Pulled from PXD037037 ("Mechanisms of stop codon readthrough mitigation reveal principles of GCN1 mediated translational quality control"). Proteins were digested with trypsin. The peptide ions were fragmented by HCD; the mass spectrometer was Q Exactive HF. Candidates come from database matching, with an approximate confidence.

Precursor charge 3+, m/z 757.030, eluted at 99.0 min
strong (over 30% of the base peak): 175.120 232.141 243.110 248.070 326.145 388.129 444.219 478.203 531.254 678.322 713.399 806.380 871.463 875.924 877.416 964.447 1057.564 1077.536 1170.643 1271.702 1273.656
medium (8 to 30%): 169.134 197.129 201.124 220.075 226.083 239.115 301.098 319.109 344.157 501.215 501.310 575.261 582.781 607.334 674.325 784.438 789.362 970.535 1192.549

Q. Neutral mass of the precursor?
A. 2268.068 Da, from (m/z − 1.00728) × 3.

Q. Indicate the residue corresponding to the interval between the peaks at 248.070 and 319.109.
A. Spacing 71.039 -> alanine (A), residue mass 71.037.

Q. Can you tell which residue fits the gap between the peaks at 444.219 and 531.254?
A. With a residue mass of 87.032, serine (S) matches the gap of 87.035.

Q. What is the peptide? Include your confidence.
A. C[+57.0215]SASIPGHGEPVISAQFSPDGR (very high, 99%)

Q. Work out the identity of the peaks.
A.
internal-PV-CO 169.134
y1 175.120
internal-PV 197.129
internal-SI 201.124
a2 220.075
y2 232.141
b2 248.070
b3-H2O 301.098
b3 319.109
b4-H2O 388.129
y4 444.219
internal-PGHGE 478.203
b5-H2O 501.215
y5 531.254
internal-PGHGEP 575.261
y6 678.322
y7-NH3 789.362
y7 806.380
y17++ 875.924
y8 877.416
y9 964.447
y10 1077.536
b12 1192.549
y12 1273.656
Likely co-fragmented peptide: NQTLSVSAPDLAAAR [z=2] - b2 243.110, b3 344.157, y7 713.399, y9 871.463, y10 970.535, y11 1057.564, y12 1170.643, y13 1271.702